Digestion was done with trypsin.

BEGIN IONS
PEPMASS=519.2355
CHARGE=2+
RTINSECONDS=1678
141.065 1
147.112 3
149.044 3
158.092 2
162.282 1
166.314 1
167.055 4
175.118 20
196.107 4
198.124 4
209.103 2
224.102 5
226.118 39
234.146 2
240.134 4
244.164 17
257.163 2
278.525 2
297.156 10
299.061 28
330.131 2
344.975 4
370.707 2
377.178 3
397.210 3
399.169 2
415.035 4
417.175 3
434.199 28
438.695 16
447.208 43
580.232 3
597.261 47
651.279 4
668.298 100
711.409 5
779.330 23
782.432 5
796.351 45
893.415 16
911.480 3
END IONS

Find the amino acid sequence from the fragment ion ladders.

With m/z 519.2355 and charge 2+, the precursor has a neutral mass of 1036.456 Da.

y ladder (C-terminus first), start = water + proton (19.018):
y1 175.118: +156.100 = R
y3 377.178: +202.060 = possibly A + M, or C + V, or D + S (order not shown)
y4 434.199: +57.021 = G
y5 597.261: +163.062 = Y
y6 668.298: +71.037 = A
y7 796.351: +128.053 = Q
y8 893.415: +97.064 = P
Subtract the last y ion from the whole peptide (MH+): 144.05 = possibly G + S (order not shown)

Reading, N- to C-terminus: <144.05>PQAYG<202.060>R (unresolved stretches are given as masses).

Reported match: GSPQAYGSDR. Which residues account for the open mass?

The gap of 144.05 is GS, calculated 144.053.
The gap of 202.060 is SD, calculated 202.059.
Whole peptide: calculated 1036.457 Da, measured 1036.456.

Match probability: 0.99
Fragment assignments: 158.09 (y1-NH3) | 175.12 (y1) | 198.12 (internal PQ-CO) | 224.10 (b3-H2O) | 226.12 (internal PQ) | 297.16 (internal PQA) | 377.18 (y3) | 417.18 (y4-NH3) | 434.20 (y4) | 438.70 (y8-NH3++) | 447.21 (y8++) | 580.23 (y5-NH3) | 597.26 (y5) | 668.30 (y6) | 779.33 (y7-NH3) | 796.35 (y7) | 893.42 (y8)